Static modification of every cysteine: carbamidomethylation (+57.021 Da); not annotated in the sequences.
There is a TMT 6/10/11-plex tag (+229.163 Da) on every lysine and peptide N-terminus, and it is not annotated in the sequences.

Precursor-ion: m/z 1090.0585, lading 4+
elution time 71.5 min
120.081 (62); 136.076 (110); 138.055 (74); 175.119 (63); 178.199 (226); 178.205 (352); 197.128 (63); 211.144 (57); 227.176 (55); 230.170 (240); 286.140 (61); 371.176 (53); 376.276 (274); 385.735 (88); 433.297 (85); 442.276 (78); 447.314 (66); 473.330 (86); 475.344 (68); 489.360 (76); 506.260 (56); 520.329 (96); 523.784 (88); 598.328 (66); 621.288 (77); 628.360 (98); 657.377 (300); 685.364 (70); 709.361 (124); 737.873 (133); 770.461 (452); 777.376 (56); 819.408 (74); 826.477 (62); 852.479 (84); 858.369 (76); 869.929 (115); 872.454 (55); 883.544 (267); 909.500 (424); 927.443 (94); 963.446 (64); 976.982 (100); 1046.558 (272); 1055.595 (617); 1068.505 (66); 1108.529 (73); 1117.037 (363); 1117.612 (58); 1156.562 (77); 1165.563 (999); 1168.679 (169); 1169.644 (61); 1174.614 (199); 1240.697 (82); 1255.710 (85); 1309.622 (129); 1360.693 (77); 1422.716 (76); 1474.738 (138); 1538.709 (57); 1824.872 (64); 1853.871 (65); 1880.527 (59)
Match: EALNIIGDISTSTVSTPVPPPVDDTWLQNTSGHSPTPQR, probable, 90%
Monoisotopic mass: 4356.2077 Da
Protein: Dynamin-2 (Dnm2, P39054)
Position in protein: 731-769
Fragment matches:
m/z 175.119: y1
m/z 197.128: int PV
m/z 227.176: int II
m/z 230.170: tag ion
m/z 286.140: int IGD
m/z 506.260: int PPPVD
m/z 598.328: y5
m/z 621.288: int PPPVDD
m/z 657.377: b4
m/z 685.364: y6
m/z 770.461: b5
m/z 777.376: y21^3
m/z 883.544: b6
m/z 1055.595: b8
m/z 1068.505: y19^2
m/z 1108.529: y20-NH3^2
m/z 1117.037: y20^2
m/z 1156.562: y21-H2O^2
m/z 1165.563: y21^2
m/z 1168.679: b9
m/z 1255.710: b10
m/z 1309.622: y12
m/z 1422.716: y13
m/z 1824.872: y16

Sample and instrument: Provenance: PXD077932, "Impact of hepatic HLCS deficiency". Organism: Mus musculus. Sample details: run type: fraction series; material: liver; genotype: Hlcs floxed; time: 24 h fasted; tmt mix: eGFP-injected control and iCre-injected Hlcs liver knockout; fraction: 6. Cleaved with trypsin. Instrument: Orbitrap Fusion Lumos; fragmentation: HCD.